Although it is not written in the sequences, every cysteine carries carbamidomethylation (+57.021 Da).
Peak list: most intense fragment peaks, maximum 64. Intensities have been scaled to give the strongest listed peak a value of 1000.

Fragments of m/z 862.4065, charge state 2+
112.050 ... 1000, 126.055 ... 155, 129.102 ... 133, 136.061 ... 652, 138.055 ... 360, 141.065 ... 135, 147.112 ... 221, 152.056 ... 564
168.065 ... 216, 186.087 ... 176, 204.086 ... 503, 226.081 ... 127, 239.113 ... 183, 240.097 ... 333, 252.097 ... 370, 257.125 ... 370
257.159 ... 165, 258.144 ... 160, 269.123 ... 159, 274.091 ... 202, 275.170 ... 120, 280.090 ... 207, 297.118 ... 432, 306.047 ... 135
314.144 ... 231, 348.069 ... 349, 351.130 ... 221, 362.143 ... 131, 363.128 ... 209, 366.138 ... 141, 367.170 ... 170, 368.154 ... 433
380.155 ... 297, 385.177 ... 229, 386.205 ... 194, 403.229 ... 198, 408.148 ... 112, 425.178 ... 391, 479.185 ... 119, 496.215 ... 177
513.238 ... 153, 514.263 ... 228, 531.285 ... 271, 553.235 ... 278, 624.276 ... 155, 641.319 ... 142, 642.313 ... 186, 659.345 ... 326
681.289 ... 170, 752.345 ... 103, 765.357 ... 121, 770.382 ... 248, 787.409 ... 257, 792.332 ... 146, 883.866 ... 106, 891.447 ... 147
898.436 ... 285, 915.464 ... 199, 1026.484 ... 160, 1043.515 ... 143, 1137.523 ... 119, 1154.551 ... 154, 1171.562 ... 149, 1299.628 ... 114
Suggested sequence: SAQ[Deamidated]HQQQQQQQQQK, 0.99
Chemical formula: C68H110N26O27 | Monoisotopic mass: 1722.8034 Da | Precursor error: -2.9 ppm | Backbone bonds with an ion: 10 of 13
Marked peaks:
- 425.178: b(4)
- 659.345: y(5)
- 898.436: y(7)-17
- 553.235: b(5)
- 531.285: y(4)
- 787.409: y(6)
- 770.382: y(6)-17
- 514.263: y(4)-17
- 147.112: y(1)
- 915.464: y(7)
- 403.229: y(3)
- 386.205: y(3)-17
- 642.313: y(5)-17
- 681.289: b(6)
- 257.159: y(2)-18
- 1026.484: y(8)-17
- 258.144: y(2)-17
- 1154.551: y(9)-17
- 513.238: int(QQQQ)
- 1171.562: y(9)
- 792.332: b(7)-17
- 1043.515: y(8)
- 141.065: b(2)-18
- 129.102: y(1)-18
- 275.170: y(2)
- 1299.628: y(10)
- 408.148: b(4)-17

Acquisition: The biological material was derived from Homo sapiens. Experimental condition: run type: fraction series; strain: MHCC97H; material: cells; health: hepatocellular carcinoma; method: Q Exactive, data-dependent LC-MS/MS. Dissociation method: HCD.